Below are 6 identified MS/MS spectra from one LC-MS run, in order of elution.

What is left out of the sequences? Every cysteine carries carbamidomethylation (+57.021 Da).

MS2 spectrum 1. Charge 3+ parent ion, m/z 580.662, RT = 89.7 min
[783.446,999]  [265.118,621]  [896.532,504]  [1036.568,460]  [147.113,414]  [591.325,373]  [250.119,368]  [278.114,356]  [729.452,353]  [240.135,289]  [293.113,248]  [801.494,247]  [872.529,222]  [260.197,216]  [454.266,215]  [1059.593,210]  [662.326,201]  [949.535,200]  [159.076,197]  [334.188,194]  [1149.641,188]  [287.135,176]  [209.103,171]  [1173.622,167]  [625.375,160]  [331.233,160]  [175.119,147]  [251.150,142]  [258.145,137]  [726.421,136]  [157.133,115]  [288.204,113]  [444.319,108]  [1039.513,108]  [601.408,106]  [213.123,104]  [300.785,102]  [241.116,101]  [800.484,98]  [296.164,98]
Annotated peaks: {"147.113": "y1 +K", "260.197": "y2 +I", "331.233": "y3 +A", "444.319": "y4 +L", "729.452": "y7 +GVE", "949.535": "y9 +GY", "1036.568": "y10 +S", "1149.641": "y11 +L", "258.145": "b2 +KE", "454.266": "b4 +PV", "591.325": "b5 +H", "296.164": "b5++", "240.135": "b2-H2O", "241.116": "b2-NH3", "278.114": "int(GYG)", "334.188": "int(PVH)"}
Candidate sequences:
* KEPVHLSGYGVELAIK [0.99]
Modified residues: none
Measured neutral mass: 1738.964 Da
Likely also present: YENYNYLGTSHLLR, charge 3, m/z 581.62; its peaks: y1 175.119, y2 288.204, b2 293.113, y5 625.375, y6 726.421, y7 783.446, y8 896.532, y9 1059.593

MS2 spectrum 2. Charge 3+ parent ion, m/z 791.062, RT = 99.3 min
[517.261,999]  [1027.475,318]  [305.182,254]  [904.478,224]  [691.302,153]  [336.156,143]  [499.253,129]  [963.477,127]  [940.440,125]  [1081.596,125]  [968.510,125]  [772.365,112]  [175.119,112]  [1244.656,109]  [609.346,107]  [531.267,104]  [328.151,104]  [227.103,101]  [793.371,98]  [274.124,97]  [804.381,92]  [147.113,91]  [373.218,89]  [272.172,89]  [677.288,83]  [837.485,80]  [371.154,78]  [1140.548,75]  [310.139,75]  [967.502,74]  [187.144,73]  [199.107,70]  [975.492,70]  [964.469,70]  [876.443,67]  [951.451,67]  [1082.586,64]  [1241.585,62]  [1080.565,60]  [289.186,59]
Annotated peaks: {"147.113": "y1 +K", "289.186": "y3 +AA", "793.371": "y7", "940.440": "y8 +F", "1027.475": "y9 +S", "1140.548": "y10 +I", "1241.585": "y11 +T", "904.478": "b7", "876.443": "y8-CH4SO", "963.477": "y9-CH4SO", "975.492": "b16-H2O++", "310.139": "int(PET-H2O)", "328.151": "int(PET)"}
Candidate sequences:
* FKKEEEIPETISFEM[+15.9949]LDAAK [0.90]
Modified residues: oxidation on M15
Measured neutral mass: 2370.164 Da

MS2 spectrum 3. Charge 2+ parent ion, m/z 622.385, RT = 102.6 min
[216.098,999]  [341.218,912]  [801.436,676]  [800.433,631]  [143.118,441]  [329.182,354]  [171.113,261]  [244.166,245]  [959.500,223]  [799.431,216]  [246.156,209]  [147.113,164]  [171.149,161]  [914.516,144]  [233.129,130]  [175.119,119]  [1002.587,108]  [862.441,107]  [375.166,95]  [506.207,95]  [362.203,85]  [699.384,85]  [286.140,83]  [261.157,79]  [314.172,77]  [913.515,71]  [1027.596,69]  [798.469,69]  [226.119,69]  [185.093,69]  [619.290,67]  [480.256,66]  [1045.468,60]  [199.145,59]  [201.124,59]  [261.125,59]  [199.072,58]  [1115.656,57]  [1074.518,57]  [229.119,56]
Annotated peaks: {"147.113": "y1 +K", "261.157": "y2 +N", "362.203": "y3 +T", "1002.587": "y9", "1115.656": "y10 +L"}
Candidate sequences:
* KLDLSILVTNK [0.90]
Modified residues: none
Measured neutral mass: 1242.755 Da
Likely also present: GLDPYNMLPPK, charge 2, m/z 622.82; its peaks: b2 171.113, y2 244.166, b3 286.140, y3 341.218, y6 699.384, y8 959.500

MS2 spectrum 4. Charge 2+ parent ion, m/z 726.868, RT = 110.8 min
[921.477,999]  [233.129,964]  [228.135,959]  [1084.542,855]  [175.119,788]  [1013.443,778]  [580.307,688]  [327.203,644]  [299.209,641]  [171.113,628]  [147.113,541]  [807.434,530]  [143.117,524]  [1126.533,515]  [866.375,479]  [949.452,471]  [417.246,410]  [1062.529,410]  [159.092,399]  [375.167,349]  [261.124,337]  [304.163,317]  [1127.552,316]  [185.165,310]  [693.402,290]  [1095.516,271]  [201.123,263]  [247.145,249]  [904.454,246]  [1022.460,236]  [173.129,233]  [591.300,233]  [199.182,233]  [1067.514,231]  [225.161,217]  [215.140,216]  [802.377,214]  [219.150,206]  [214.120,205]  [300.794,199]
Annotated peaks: {"147.113": "y1 +K", "866.375": "y7", "1013.443": "y8 +F", "1126.533": "y9 +I", "171.113": "b2 +GL", "228.135": "b3 +G", "327.203": "b4 +V", "949.452": "y8-CH4SO", "1062.529": "y9-CH4SO", "143.117": "a2", "299.209": "a4", "417.246": "int(GVIF)", "159.092": "imm W"}
Candidate sequences:
* GLGVIFSNGM[+15.9949]QWK [0.99]
Modified residues: oxidation on M10
Measured neutral mass: 1451.721 Da

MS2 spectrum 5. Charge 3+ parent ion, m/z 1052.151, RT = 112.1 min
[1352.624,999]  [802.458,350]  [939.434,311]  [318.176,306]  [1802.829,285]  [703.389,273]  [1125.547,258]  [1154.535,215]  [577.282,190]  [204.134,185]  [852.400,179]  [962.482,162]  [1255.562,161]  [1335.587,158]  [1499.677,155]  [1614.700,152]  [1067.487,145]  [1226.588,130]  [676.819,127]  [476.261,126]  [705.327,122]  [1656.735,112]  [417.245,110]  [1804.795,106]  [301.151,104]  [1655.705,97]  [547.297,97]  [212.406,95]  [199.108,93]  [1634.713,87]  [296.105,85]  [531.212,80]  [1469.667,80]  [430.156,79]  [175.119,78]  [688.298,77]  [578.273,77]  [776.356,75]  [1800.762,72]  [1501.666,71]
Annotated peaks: {"204.134": "y2 +GK", "318.176": "y3 +N", "417.245": "y4 +V", "577.282": "y5 +C", "705.327": "y6 +Q", "852.400": "y7 +F", "939.434": "y8 +S", "1067.487": "y9 +Q", "1154.535": "y10 +S", "1255.562": "y11 +T", "1352.624": "y12 +P", "676.819": "y12++", "1499.677": "y13 +F", "1614.700": "y14 +D", "1800.762": "y16 +DA", "476.261": "b5", "547.297": "b6 +A", "703.389": "b8 +GV", "802.458": "b9 +V", "962.482": "b10 +C", "1125.547": "b11 +Y", "1226.588": "b12 +T", "1469.667": "b14 +QD", "1802.829": "b17 +ADF", "301.151": "y3-NH3", "688.298": "y6-NH3", "1335.587": "y12-NH3", "199.108": "int(PT)", "430.156": "int(QDAD)"}
Candidate sequences:
* APHGLAGVVCYTQDADFPTSQSFQCVNGK [0.99]
Modified residues: only the fixed ones
Measured neutral mass: 3153.431 Da

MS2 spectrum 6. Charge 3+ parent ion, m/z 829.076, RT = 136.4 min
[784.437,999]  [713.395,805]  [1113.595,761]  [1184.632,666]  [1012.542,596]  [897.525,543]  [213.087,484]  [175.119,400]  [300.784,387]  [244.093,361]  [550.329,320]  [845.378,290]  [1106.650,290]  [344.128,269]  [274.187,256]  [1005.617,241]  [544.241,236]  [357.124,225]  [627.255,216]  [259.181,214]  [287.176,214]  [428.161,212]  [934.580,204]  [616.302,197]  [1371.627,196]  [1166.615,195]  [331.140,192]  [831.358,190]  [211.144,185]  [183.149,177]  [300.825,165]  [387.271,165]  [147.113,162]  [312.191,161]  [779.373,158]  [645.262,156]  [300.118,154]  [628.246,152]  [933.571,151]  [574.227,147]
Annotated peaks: {"175.119": "y1 +R", "274.187": "y2 +V", "387.271": "y3 +L", "550.329": "y4 +Y", "713.395": "y5 +Y", "784.437": "y6 +A", "897.525": "y7 +L", "1012.542": "y8 +D", "1113.595": "y9 +T", "1184.632": "y10 +A", "244.093": "b2 +EN", "574.227": "b5 +MAQ", "645.262": "b6 +A", "845.378": "b8 +LS", "1166.615": "y10-H2O", "357.124": "b3-H2O", "428.161": "b4-H2O", "627.255": "b6-H2O", "628.246": "b6-NH3", "213.087": "int(PD)", "300.118": "int(SPD)", "331.140": "int(MAQ)", "344.128": "int(PDM)"}
Candidate sequences:
* ENMAQALSPDMLATDLAYYLVR [0.99]
Modified residues: none
Measured neutral mass: 2484.206 Da

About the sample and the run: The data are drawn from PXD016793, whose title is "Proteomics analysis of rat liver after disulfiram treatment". The sample was obtained from Rattus norvegicus. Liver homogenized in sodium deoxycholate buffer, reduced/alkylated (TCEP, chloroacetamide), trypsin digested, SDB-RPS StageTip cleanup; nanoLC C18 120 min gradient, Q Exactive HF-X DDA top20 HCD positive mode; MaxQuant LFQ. Experimental condition: strain: Sprague-Dawley; material: liver; treatment: disulfiram; dose: 100 mg/kg body weight; medium: standard diet; time: 12 weeks. The sample was digested using trypsin. Acquired with HCD fragmentation.